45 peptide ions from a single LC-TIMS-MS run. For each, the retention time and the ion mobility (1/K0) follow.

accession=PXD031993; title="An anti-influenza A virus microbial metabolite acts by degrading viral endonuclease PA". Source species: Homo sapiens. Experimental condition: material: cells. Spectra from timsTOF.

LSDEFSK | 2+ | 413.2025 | 14.4 min | 0.780
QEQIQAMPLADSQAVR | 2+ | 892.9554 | 41.7 min | 1.109
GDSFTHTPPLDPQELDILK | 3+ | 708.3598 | 67.0 min | 0.893
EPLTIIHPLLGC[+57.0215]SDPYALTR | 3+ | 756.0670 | 70.3 min | 0.942
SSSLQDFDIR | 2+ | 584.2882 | 40.2 min | 0.892
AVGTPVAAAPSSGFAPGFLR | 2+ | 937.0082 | 63.6 min | 1.147
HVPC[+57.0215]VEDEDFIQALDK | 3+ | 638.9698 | 56.0 min | 0.952
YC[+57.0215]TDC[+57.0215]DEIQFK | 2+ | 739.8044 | 32.2 min | 1.017
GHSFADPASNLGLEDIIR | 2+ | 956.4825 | 64.7 min | 1.151
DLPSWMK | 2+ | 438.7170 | 48.4 min | 0.795
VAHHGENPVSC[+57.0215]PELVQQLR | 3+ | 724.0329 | 32.1 min | 0.912
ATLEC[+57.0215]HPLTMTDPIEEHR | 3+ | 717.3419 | 36.9 min | 0.920
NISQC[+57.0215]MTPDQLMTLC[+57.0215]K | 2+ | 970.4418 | 57.4 min | 1.154
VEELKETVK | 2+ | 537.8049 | 10.1 min | 0.885
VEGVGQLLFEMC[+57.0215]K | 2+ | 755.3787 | 72.9 min | 1.027
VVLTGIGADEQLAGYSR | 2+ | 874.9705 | 52.0 min | 1.109
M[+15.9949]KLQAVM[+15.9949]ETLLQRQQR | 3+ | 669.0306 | 49.5 min | 0.889
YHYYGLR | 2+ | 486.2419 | 18.3 min | 0.854
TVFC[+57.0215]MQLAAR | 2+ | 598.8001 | 47.1 min | 0.900
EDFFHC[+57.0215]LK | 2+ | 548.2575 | 37.8 min | 0.892
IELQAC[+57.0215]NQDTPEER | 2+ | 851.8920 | 22.6 min | 1.065
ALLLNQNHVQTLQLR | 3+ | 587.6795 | 46.0 min | 0.877
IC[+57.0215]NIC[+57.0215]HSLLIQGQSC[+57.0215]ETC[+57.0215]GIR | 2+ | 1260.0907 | 43.7 min | 1.324
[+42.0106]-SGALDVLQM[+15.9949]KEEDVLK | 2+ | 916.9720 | 67.0 min | 1.225
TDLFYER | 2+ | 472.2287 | 32.5 min | 0.831
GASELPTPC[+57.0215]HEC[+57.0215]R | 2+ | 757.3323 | 13.9 min | 1.019
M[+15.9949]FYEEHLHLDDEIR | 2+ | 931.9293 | 39.6 min | 1.154
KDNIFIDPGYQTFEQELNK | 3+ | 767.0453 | 63.7 min | 0.923
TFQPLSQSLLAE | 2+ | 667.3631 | 70.2 min | 0.969
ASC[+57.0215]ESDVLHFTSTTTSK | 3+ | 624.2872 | 32.6 min | 0.847
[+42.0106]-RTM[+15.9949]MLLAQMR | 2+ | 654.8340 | 60.1 min | 0.949
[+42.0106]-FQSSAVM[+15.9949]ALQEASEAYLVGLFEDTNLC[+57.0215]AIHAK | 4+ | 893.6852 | 87.2 min | 1.008
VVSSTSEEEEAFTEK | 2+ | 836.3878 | 25.3 min | 1.054
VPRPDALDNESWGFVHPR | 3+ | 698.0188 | 47.5 min | 0.967
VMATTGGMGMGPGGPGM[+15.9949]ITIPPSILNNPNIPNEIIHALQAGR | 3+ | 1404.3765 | 89.6 min | 1.240
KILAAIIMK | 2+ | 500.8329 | 39.5 min | 0.870
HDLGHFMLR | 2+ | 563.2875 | 28.9 min | 0.907
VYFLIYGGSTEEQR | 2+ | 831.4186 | 59.7 min | 1.087
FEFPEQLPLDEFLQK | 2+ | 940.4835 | 85.7 min | 1.136
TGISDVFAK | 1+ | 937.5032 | 39.1 min | 1.147
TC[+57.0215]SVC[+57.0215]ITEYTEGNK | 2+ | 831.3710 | 32.3 min | 1.052
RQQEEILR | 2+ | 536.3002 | 9.7 min | 0.898
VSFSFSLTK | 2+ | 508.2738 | 55.0 min | 0.845
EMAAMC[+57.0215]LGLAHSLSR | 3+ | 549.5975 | 49.1 min | 0.885
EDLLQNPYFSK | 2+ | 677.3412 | 53.3 min | 0.976